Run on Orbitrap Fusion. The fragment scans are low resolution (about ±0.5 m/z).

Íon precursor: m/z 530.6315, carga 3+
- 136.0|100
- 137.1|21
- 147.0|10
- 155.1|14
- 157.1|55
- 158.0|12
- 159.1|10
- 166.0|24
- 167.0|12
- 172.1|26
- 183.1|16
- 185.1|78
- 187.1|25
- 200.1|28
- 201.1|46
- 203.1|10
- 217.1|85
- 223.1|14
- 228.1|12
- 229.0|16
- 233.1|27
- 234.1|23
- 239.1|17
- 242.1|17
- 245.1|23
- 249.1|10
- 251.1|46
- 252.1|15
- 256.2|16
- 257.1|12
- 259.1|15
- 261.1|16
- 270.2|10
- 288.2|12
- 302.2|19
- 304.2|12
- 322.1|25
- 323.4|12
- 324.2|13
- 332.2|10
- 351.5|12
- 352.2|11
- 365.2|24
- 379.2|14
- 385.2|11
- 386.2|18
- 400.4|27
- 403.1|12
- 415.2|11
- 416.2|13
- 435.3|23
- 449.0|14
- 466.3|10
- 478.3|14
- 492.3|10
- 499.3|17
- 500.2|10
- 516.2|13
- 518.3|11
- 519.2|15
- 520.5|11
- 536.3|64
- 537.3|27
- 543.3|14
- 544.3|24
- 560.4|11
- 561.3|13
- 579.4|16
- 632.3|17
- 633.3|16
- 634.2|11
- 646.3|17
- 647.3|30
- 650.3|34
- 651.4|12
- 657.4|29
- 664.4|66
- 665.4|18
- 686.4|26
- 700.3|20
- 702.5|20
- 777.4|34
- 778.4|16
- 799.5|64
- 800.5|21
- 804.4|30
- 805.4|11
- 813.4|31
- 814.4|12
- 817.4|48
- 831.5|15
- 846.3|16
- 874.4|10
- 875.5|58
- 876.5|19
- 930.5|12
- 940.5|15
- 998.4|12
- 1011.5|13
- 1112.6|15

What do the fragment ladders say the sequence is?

With a charge of 3+, the precursor at m/z 530.6315 amounts to 1588.873 Da as a neutral molecule.

y ladder as read from the C-terminus, with water plus a proton (19.018) as the base:
y 185.1: +166.1 = residues left unassigned
y 322.1: +137.0 = H
y 435.3: +113.2 = L/I
y 536.3: +101.0 = T
y 664.4: +128.1 = K/Q
y 777.4: +113.0 = L/I
y 940.5: +163.1 = Y
y 1011.5: +71.0 = A
y 1112.6: +101.1 = T
The last y ion falls 477.3 short of MH+, which corresponds to residues left unassigned

Reading from the N-terminal end, the b series starts at a proton (1.007):
b2 251.1: +250.1 = tentatively H + L/I, or S + Y, order unknown
b3 365.2: +114.1 = N
b4 478.3: +113.1 = L/I
b5 579.4: +101.1 = T
b6 650.3: +70.9 = A
b7 813.4: +163.1 = Y

Result: [250.1 Da]NLTAYL(K/Q)TLH[166.1 Da], incomplete where a mass is shown. L is written for L/I.

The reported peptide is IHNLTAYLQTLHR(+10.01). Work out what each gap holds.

- IH: calculated 250.143, observed 250.1
- R(+10.01): calculated 166.109, observed 166.1
The whole peptide comes to 1588.871 Da, against 1588.873 measured.

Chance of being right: 0.99
Identified fragments:
136.0,immonium Y
185.1,y1
664.4,y5
536.3,y4
251.1,b2
650.3,b6
777.4,y6
813.4,b7
647.3,y5-NH3
233.1,b2-H2O
537.3,y4 M+1
322.1,y2
365.2,b3
435.3,y3
665.4,y5 M+1
646.3,y5-H2O
632.3,b6-H2O
579.4,b5
778.4,y6 M+1
183.1,b3++
1112.6,y9
940.5,y7
478.3,b4
223.1,a2
1011.5,y8
561.3,b5-H2O
651.4,b6 M+1
304.2,y2-H2O
814.4,b7 M+1
518.3,y4-H2O